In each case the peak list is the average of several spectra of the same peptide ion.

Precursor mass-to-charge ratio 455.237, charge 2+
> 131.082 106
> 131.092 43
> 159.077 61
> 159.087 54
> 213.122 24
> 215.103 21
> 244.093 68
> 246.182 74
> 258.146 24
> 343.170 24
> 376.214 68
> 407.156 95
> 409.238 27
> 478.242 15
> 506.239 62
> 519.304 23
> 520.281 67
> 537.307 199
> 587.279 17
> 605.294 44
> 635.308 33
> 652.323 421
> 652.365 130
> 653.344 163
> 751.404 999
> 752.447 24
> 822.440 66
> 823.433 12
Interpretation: SAVDQYVK
Estimated confidence: 99%
Modifications: none
Molecular formula: C40H64N10O14
Theoretical neutral mass: 908.4603 Da
Bond coverage: 6 of 7
Peak identities: 131.082 = a2, 159.077 = b2, 215.103 = int. VD, 244.093 = int. DQ, 246.182 = y2, 258.146 = b3, 407.156 = int. DQY, 409.238 = y3, 520.281 = y4-NH3, 537.307 = y4, 635.308 = y5-NH3, 652.323 = y5, 751.404 = y6, 822.440 = y7, 823.433 = y7 13C

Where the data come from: Sample origin: Zea mays. The technique used to fragment the peptides was CID.